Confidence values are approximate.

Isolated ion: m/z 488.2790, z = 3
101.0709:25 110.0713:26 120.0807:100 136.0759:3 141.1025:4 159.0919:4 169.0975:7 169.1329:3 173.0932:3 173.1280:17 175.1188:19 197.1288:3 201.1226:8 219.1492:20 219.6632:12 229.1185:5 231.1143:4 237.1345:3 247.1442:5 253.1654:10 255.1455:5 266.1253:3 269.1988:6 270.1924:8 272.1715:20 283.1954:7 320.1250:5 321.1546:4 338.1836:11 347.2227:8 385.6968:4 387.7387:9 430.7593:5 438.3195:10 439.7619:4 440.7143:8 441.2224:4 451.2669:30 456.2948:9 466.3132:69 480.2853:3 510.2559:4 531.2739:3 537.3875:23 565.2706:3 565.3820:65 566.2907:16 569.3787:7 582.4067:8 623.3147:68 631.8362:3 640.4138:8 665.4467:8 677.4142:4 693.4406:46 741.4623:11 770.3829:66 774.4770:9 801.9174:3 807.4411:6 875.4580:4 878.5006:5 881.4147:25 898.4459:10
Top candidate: IRPVVQFGDLYR - confident, 99%
Chemical formula: C68H107N19O17; Precursor mass error: +4.1 ppm; Matched intensity: 72%; Bond coverage: 9 of 11; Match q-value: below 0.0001; From protein: Alpha-galactosidase (Amuc_0855, B2UQF3); Position in protein: 600-611; Organism: Akkermansia muciniphila; Measured neutral mass: 1461.815 Da
Interpreted peaks:
101.0709 25 imm(Q)
110.0713 26 unassigned
120.0807 100 imm(F)
136.0759 3 imm(Y)
141.1025 4 unassigned
159.0919 4 unassigned
169.0975 7 unassigned
169.1329 3 int. PV-CO
173.0932 3 unassigned
173.1280 17 unassigned
175.1188 19 y1
197.1288 3 int. PV
201.1226 8 int. DL-CO
219.1492 20 unassigned
219.6632 12 unassigned
229.1185 5 int. DL
231.1143 4 unassigned
237.1345 3 unassigned
247.1442 5 unassigned
253.1654 10 b2-NH3
255.1455 5 unassigned
266.1253 3 unassigned
269.1988 6 unassigned
270.1924 8 b2
272.1715 20 unassigned
283.1954 7 b5 2+
320.1250 5 int. FGD
321.1546 4 y2-NH3
338.1836 11 y2
347.2227 8 b6 2+
385.6968 4 y6 2+
387.7387 9 unassigned
430.7593 5 unassigned
438.3195 10 a4
439.7619 4 unassigned
440.7143 8 y7-H2O 2+
441.2224 4 unassigned
451.2669 30 y3
456.2948 9 unassigned
466.3132 69 b4
480.2853 3 unassigned
510.2559 4 unassigned
531.2739 3 unassigned
537.3875 23 a5
565.2706 3 unassigned
565.3820 65 b5
566.2907 16 y4
569.3787 7 unassigned
582.4067 8 unassigned
623.3147 68 y5
631.8362 3 unassigned
640.4138 8 unassigned
665.4467 8 a6
677.4142 4 unassigned
693.4406 46 b6
741.4623 11 unassigned
770.3829 66 y6
774.4770 9 unassigned
801.9174 3 unassigned
807.4411 6 unassigned
875.4580 4 unassigned
878.5006 5 unassigned
881.4147 25 y7-NH3
898.4459 10 y7

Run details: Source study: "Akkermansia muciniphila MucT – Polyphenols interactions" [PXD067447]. The analysed material came from Akkermansia muciniphila ATCC BAA-835. The protease used was trypsin. MS/MS on Orbitrap Exploris 480, fragmentation by HCD.